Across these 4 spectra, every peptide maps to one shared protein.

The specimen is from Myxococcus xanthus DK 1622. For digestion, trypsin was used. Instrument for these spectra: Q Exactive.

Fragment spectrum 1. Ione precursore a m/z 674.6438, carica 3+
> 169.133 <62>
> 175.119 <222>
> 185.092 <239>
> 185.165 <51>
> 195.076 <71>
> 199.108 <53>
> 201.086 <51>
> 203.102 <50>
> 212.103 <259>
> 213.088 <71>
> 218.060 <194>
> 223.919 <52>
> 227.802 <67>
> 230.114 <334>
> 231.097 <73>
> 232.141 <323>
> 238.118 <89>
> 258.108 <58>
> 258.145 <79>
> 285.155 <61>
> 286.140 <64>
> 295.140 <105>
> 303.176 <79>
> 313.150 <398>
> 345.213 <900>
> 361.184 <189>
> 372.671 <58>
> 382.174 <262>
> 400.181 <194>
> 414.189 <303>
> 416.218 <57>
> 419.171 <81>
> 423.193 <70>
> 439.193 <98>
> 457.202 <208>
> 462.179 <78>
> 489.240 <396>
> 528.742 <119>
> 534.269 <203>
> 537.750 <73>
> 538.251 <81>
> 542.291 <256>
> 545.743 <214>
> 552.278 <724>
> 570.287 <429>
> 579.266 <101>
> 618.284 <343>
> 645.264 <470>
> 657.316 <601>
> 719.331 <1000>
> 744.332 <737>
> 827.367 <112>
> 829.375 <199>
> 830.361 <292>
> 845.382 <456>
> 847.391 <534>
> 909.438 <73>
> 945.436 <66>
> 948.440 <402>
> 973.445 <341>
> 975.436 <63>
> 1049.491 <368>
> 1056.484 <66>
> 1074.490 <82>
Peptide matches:
1. M(ox)DRPEVTQTTQTEQEGR, 99%
Annotation: y1 at 175.119; internal TT-18 at 185.092; b3-18^2 at 201.086; internal TT at 203.102; internal TQ-18 at 212.103; internal TE-18 at 213.088; internal TQ at 230.114; internal TE at 231.097; y2 at 232.141; internal EQ at 258.108; y3 at 361.184; b6^2 at 372.671; b7-18^2 at 414.189; b3 at 419.171; b7^2 at 423.193; y4 at 489.240; b9-18^2 at 528.742; b9^2 at 537.750; b9^2 13C at 538.251; b10-18^2 at 579.266; y5 at 618.284; b5 at 645.264; y6 at 719.331; b6 at 744.332; b7-18 at 827.367; y7-18 at 829.375; y7-17 at 830.361; b7 at 845.382; y7 at 847.391; b8-64 at 909.438; y8 at 948.440; b8 at 973.445; y9 at 1049.491; b9-18 at 1056.484; b9 at 1074.490

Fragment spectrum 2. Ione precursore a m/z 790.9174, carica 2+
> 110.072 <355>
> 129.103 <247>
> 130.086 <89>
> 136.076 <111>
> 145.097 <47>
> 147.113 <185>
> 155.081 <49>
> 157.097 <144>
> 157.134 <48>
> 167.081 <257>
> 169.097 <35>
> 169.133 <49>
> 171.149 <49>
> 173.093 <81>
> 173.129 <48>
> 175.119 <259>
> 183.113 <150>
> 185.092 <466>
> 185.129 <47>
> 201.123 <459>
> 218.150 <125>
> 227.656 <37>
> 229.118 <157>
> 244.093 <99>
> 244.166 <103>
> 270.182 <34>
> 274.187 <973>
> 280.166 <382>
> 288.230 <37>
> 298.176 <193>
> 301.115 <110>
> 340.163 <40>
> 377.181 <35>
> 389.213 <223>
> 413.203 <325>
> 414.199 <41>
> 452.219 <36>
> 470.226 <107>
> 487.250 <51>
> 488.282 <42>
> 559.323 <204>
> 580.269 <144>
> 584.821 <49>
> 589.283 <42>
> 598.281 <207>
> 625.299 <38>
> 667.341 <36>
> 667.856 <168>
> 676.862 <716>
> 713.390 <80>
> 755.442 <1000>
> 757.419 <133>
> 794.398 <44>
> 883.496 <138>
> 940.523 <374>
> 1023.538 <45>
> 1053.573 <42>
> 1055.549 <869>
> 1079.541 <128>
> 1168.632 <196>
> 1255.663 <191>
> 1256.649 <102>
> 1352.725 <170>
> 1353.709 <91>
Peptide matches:
1. EVPSLDGQPVAVDVR, 99%
Annotation: internal PS-28 at 157.097; internal PS-18 at 167.081; y1 at 175.119; internal PS at 185.092; a2 at 201.123; b2 at 229.118; internal VAV at 270.182; y2 at 274.187; a3 at 298.176; internal DGQ at 301.115; y3 at 389.213; b4 at 413.203; internal LDGQ at 414.199; internal PSLDG at 470.226; y4 at 488.282; y5 at 559.323; y11^2 at 584.821; internal PSLDGQ at 598.281; y13-18^2 at 667.856; y13^2 at 676.862; y7 at 755.442; y8 at 883.496; y9 at 940.523; y10 at 1055.549; y11 at 1168.632; y12 at 1255.663; y13 at 1352.725

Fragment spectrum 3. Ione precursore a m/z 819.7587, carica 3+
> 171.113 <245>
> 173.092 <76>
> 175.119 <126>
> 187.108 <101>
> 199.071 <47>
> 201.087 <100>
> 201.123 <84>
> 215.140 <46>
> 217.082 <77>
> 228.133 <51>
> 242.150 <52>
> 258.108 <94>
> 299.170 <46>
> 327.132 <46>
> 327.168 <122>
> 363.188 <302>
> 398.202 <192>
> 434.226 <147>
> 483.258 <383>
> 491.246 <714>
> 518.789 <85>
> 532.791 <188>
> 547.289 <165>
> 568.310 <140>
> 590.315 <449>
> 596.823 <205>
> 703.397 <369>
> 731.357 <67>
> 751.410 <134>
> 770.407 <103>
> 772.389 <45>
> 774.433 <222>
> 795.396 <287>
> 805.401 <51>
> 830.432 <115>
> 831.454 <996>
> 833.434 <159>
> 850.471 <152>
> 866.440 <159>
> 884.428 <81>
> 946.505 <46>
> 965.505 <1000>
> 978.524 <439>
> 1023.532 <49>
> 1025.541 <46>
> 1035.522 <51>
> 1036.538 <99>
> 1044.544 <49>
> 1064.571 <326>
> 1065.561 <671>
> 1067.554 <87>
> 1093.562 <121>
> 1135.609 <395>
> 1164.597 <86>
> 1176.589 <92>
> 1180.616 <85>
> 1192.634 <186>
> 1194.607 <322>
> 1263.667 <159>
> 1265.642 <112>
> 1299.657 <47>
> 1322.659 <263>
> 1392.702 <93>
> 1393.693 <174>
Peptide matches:
1. VAPRPTEVDVAGAESFGALVGASEK, 99%
Annotation: b2 at 171.113; y3-18^2 at 173.092; internal ES-18 at 199.071; internal AE at 201.087; internal ES at 217.082; internal VAG at 228.133; internal GAL at 242.150; internal GAE at 258.108; internal VAGA at 299.170; y3 at 363.188; y4 at 434.226; b9^2 at 483.258; y5 at 491.246; b10^2 at 532.791; b11^2 at 568.310; y6 at 590.315; b12^2 at 596.823; y7 at 703.397; b7 at 751.410; y8 at 774.433; y17-18^2 at 795.396; b16-17^2 at 805.401; y9 at 831.454; b8 at 850.471; b9 at 965.505; y10 at 978.524; b10 at 1064.571; y11 at 1065.561; b11 at 1135.609; y12-18 at 1176.589; b12 at 1192.634; y12 at 1194.607; b13 at 1263.667; y13 at 1265.642; y14 at 1322.659; b14 at 1392.702; y15 at 1393.693

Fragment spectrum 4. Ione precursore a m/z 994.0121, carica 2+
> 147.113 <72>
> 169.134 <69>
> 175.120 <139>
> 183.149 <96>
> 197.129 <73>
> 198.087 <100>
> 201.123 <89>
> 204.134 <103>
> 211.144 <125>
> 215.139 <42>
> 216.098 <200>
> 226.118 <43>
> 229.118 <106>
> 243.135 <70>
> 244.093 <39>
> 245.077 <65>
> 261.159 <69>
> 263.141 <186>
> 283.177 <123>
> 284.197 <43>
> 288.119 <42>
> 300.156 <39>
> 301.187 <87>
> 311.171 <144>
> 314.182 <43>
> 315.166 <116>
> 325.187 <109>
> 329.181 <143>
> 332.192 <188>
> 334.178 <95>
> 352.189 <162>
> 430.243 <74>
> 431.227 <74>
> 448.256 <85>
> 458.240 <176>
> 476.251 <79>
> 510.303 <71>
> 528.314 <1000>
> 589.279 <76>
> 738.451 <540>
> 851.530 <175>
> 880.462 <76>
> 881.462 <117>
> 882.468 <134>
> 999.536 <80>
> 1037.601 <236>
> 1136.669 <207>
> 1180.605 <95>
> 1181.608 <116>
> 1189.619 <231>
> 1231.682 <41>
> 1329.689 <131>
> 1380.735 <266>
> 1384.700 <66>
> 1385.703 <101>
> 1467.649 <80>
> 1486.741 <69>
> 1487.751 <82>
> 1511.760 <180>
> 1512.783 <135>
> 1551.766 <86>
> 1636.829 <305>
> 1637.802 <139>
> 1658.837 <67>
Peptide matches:
1. GGTLFMDEVGELPLPVQGK, 99%
Annotation: y1 at 147.113; internal PV-28 at 169.134; internal LP-28 at 183.149; internal PV at 197.129; b3-18 at 198.087; internal EV-28 at 201.123; y2 at 204.134; internal LP at 211.144; internal TL at 215.139; b3 at 216.098; internal EV at 229.118; internal EL at 243.135; internal DE at 245.077; internal LF at 261.159; internal GEL at 300.156; a4 at 301.187; b4-18 at 311.171; y3-18 at 314.182; y3-17 at 315.166; internal PVQ at 325.187; b4 at 329.181; y3 at 332.192; a5 at 448.256; b5-18 at 458.240; b5 at 476.251; y10-18^2 at 510.303; y5 at 528.314; b6-18 at 589.279; y7 at 738.451; y8 at 851.530; y10 at 1037.601; y11 at 1136.669; y13 at 1380.735; y14 at 1511.760; y15 at 1658.837

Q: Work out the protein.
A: Sigma-54 dependent transcriptional regulator, Fis family (MXAN_4899, Q1D2R7).

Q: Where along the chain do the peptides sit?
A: MDRPEVTQTTQTEQEGR (1-17), VAPRPTEVDVAGAESFGALVGASEK (118-142), GGTLFMDEVGELPLPVQGK (228-246), EVPSLDGQPVAVDVR (255-269).

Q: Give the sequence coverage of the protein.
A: 76 out of 459 residues (17%).